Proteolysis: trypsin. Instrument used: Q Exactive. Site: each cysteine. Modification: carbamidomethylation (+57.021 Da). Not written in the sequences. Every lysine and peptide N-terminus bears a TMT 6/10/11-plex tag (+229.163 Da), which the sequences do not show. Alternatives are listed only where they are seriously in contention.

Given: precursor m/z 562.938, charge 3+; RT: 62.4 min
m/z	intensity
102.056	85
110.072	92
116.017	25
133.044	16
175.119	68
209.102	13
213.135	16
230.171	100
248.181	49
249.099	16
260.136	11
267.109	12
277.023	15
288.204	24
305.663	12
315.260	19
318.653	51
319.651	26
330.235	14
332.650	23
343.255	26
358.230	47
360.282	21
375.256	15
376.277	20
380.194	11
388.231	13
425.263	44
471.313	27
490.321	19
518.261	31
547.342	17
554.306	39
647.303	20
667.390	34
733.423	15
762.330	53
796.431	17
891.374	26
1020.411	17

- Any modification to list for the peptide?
  No modification to report.

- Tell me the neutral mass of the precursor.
  Applying (m/z − 1.00728) × 3 yields 1685.792 Da.

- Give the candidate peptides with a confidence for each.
  QCEDEELEHLR
Assignment confidence: high

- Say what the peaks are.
  m/z 175.119: y1
m/z 288.204: y2
m/z 425.263: y3
m/z 213.135: y3^2
m/z 554.306: y4
m/z 667.390: y5
m/z 796.431: y6
m/z 358.230: b1
m/z 518.261: b2
m/z 647.303: b3
m/z 762.330: b4
m/z 891.374: b5
m/z 1020.411: b6
m/z 330.235: a1
m/z 249.099: EH-H2O internal
m/z 267.109: EH internal
m/z 380.194: LEH internal
m/z 102.056: imm(E)
m/z 110.072: imm(H)
m/z 133.044: imm(C(cam))
m/z 230.171: intact tag

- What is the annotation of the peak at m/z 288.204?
  The peak at m/z 288.204 is the ion y2, which here means the last 2 residues (LR), charge 1+.

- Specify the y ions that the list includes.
  y1, y2, y3, y4, y5 and y6.

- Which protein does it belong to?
  Complement component C7 (C7, Q29RQ1), residues 544 to 554.